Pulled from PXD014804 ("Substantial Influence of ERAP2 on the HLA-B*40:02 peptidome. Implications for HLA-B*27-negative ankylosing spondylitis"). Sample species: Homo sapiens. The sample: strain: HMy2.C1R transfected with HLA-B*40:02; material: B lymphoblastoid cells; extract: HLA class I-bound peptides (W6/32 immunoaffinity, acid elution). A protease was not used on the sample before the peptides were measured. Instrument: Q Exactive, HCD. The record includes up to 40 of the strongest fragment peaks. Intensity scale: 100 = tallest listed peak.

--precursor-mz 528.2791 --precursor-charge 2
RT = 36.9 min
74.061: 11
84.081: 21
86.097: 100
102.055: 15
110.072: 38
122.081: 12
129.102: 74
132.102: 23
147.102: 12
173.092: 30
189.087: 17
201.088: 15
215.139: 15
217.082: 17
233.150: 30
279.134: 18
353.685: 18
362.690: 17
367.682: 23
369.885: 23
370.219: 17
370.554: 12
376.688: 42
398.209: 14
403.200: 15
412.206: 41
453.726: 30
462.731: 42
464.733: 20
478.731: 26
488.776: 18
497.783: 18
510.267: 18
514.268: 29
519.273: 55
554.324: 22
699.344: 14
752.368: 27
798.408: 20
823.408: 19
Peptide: EESRIHATL (confidence 85%) or KFFSQNATI (confidence 10%)
More than one peptide fits the precursor and some of the fragments.
Chemical formula: C44H74N14O16 | Calculated monoisotopic mass: 1054.5407 Da | Source protein: Coiled-coil domain-containing protein 93 (CCDC93, Q567U6) | Species: Homo sapiens | Measured neutral mass: 1054.544 Da
Annotation (first sequence):
74.061: 11 [T immonium]
84.081: 21 [unassigned]
86.097: 100 [L/I immonium]
102.055: 15 [a(1)]
110.072: 38 [H immonium]
122.081: 12 [unassigned]
129.102: 74 [unassigned]
132.102: 23 [y(1)]
147.102: 12 [unassigned]
173.092: 30 [int AT]
189.087: 17 [int ES-CO]
201.088: 15 [unassigned]
215.139: 15 [y(2)-H2O]
217.082: 17 [int ES]
233.150: 30 [y(2)]
279.134: 18 [unassigned]
353.685: 18 [unassigned]
362.690: 17 [unassigned]
367.682: 23 [b(6)-H2O^2+]
369.885: 23 [unassigned]
370.219: 17 [unassigned]
370.554: 12 [unassigned]
376.688: 42 [b(6)^2+]
398.209: 14 [unassigned]
403.200: 15 [b(7)-H2O^2+]
412.206: 41 [b(7)^2+]
453.726: 30 [b(8)-H2O^2+]
462.731: 42 [b(8)^2+]
464.733: 20 [unassigned]
478.731: 26 [unassigned]
488.776: 18 [unassigned]
497.783: 18 [unassigned]
510.267: 18 [unassigned]
514.268: 29 [unassigned]
519.273: 55 [prec-H2O^2+]
554.324: 22 [y(5)]
699.344: 14 [unassigned]
752.368: 27 [b(6)]
798.408: 20 [unassigned]
823.408: 19 [b(7)]